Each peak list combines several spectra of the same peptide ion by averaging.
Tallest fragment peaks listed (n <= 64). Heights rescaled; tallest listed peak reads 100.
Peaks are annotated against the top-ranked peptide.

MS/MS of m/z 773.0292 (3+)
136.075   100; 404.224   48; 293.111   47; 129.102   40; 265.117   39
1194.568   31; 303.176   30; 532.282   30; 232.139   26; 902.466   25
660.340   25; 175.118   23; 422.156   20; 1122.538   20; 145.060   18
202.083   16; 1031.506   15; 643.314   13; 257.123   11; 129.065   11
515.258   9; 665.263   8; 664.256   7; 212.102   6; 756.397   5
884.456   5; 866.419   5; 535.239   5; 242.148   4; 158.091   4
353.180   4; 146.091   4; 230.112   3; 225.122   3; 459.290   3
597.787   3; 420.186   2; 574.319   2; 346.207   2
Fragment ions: 129.065 = int. AG; 136.075 = Y immonium; 158.091 = y1-NH3; 175.118 = y1; 212.102 = int. QT-H2O; 230.112 = int. QT; 232.139 = y2; 242.148 = int. LQ; 257.123 = int. QQ; 265.117 = int. YE-CO; 293.111 = int. YE; 303.176 = y3; 404.224 = y4; 422.156 = int. YEE; 515.258 = y5-NH3; 532.282 = y5; 535.239 = int. YEEL; 597.787 = y10++; 643.314 = y6-NH3; 660.340 = y6; 756.397 = y7-NH3; 884.456 = y8-H2O; 902.466 = y8; 1031.506 = y9; 1194.568 = y10
Assignment: EAESWYQTKYEELQQTAGR, 99%
Mods: none | Molecular formula: C101H149N27O36 | Cleavages seen: 9 of 18 | Protein's organism: Homo sapiens | Order not fixed by the main ion series: E1-K9, E12-L13

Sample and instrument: Sample: Homo sapiens. Fragmentation technique: HCD.